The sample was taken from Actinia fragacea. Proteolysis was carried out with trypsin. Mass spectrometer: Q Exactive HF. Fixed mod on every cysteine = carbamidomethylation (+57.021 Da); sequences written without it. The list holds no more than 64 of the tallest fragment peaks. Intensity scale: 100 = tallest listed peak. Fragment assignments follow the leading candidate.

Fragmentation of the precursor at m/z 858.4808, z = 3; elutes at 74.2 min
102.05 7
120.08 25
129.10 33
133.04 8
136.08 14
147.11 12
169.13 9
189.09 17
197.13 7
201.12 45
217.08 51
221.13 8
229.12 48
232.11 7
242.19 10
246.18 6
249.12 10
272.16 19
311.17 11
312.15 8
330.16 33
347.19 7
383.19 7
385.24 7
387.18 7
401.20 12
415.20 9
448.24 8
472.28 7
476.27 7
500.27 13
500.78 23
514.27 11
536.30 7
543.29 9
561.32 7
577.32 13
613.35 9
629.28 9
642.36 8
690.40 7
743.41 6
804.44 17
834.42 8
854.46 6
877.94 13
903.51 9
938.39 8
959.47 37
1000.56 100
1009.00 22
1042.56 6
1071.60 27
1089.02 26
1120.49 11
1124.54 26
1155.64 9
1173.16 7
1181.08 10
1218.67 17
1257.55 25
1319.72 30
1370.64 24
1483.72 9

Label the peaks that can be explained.
147.11 y1 +K
246.18 y2 +V
476.27 y4 +TE
577.32 y5 +T
690.40 y6 +L
804.44 y7 +N
903.51 y8 +V
1000.56 y9 +P
500.78 y9 2+
1071.60 y10 +A
536.30 y10 2+
1218.67 y11 +F
1319.72 y12 +T
1173.16 y22 2+
229.12 b2 +VE
330.16 b3 +T
387.18 b4 +G
500.27 b5 +I
613.35 b6 +L
1042.56 b10
1155.64 b11 +L
129.10 y1-H2O
312.15 b3-H2O
743.41 b14-NH3 2+
201.12 a2
472.28 a5
169.13 internal-PV-CO
197.13 internal-PV
221.13 internal-TF-CO
242.19 internal-LK
249.12 internal-TF
272.16 internal-TGI
311.17 internal-PVN
385.24 internal-TGIL
401.20 internal-ETGI
415.20 internal-PGM[Oxidation]L
514.27 internal-PGM[Oxidation]LV
102.05 imm. E
120.08 imm. F

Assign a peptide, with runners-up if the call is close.
VETGILKPGM[Oxidation]LVTFAPVNLTTEVK, probability 98%

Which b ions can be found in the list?
b2, b3, b4, b5, b6, b10 and b11.

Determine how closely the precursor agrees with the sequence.
Against the calculated m/z of 858.4801, the error is +0.8 ppm.